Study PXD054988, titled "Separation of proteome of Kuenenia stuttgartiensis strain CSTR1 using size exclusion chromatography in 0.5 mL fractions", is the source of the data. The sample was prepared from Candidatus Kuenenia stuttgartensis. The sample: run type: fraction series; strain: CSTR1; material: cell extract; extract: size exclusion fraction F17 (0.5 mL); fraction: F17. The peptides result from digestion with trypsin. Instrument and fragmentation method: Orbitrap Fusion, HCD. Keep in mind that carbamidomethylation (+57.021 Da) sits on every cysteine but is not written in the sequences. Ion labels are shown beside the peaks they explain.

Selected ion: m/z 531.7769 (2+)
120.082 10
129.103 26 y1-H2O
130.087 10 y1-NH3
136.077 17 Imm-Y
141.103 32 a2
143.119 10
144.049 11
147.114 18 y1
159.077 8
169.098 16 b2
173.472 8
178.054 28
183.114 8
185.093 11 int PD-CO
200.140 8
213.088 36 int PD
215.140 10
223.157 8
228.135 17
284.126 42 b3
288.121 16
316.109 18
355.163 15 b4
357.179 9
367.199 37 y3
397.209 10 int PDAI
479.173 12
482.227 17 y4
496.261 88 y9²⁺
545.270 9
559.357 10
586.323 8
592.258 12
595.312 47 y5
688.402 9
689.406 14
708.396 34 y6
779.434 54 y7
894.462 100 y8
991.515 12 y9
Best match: APDAIIN[Deamidated]GYK
Probability correct: 0.99
PTMs: deamidation on N7
Formula: C48H75N11O16
Theoretical neutral mass: 1061.5393 Da
Precursor error: -0.1 ppm
Cleavages seen: 8 of 9
Neutral mass: 1061.539 Da
Order not shown by the fragments: G8-Y9